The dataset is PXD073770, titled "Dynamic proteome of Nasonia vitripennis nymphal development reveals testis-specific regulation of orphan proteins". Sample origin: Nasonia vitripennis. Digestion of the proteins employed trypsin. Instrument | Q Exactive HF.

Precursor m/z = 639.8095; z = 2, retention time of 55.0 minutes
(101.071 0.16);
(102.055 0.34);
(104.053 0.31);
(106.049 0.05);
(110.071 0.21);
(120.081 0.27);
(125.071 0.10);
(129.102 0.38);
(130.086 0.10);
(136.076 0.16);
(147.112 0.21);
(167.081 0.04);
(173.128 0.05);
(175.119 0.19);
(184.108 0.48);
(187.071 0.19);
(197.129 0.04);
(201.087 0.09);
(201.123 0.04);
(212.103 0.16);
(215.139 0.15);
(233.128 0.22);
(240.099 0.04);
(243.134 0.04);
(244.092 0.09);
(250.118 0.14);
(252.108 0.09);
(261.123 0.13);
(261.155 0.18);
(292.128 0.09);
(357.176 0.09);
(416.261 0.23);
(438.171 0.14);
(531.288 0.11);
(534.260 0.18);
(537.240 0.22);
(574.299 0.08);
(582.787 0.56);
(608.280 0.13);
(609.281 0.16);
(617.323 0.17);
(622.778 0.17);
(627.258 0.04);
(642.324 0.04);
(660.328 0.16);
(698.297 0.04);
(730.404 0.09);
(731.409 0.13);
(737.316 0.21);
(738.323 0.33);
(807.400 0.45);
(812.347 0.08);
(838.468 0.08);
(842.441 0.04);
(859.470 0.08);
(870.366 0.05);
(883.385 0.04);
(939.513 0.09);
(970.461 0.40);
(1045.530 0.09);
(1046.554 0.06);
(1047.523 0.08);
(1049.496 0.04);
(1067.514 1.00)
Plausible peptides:
1. NPPYFEDLQR	99%
Modifications: none | Formula: C58H83N15O18 | Monoisotopic mass: 1277.6041 Da | Mass error: +0.3 ppm | Bonds covered: 8 of 9 | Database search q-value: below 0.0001 | Source protein: Cytoplasmic aconitate hydratase (A0A7M7TAC9) | Observed mass: 1277.604 Da
Fragment matches: y1+ (175.12), y3+ (416.26), y4+ (531.29), y5+ (660.33), y6+ (807.40), y7+ (970.46), y8+ (1067.51), y8++ (534.26), y9++ (582.79), b2+ (212.10), y5-H2O+ (642.32), y8-H2O+ (1049.50), b3-NH3+ (292.13), a2+ (184.11), PY-CO internal (233.13), PY internal (261.12), DLQ internal (357.18), imm. Q (101.07), imm. E (102.06), imm. F (120.08), imm. Y (136.08)